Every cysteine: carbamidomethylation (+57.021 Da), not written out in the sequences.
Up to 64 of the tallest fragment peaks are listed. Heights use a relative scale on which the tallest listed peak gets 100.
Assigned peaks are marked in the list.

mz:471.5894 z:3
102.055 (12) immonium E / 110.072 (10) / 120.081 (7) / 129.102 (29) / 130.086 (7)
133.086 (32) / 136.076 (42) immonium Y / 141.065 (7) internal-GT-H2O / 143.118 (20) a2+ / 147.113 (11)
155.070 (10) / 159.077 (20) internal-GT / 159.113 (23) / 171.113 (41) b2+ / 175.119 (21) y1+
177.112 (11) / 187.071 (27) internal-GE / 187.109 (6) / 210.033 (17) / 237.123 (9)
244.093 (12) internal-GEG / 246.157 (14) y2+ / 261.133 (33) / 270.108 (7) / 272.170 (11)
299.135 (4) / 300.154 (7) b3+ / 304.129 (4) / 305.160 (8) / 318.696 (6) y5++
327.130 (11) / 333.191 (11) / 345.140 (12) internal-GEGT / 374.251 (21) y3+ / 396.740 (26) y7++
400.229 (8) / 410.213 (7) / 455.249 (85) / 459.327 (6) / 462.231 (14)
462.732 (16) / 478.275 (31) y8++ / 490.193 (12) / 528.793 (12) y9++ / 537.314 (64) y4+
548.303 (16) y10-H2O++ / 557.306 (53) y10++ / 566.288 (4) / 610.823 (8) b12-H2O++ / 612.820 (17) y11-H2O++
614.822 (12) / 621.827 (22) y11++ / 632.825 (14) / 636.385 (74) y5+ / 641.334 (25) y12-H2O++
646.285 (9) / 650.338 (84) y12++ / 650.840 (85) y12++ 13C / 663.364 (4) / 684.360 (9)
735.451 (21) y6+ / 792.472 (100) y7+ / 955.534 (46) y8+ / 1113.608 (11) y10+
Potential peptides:
1. IGEGTYGVVYKAR | 0.99
PTMs: none | Formula: C64H101N17O19 | Theoretical neutral mass: 1411.7460 Da | Error: +0.3 ppm | Explained intensity: 67% | Cleavages seen: 12 of 12 | Protein match: Cyclin-dependent kinase 2 (CDK2, P24941) | Taxon: Homo sapiens | Neutral mass: 1411.746 Da | Order taken from the database: none

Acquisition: The sample was sourced from Homo sapiens. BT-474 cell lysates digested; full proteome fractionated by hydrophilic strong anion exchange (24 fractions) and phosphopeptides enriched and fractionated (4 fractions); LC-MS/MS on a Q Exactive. Recorded for this sample: material: cultured breast cancer cells. Digestion of the proteins employed trypsin. Dissociation method: HCD.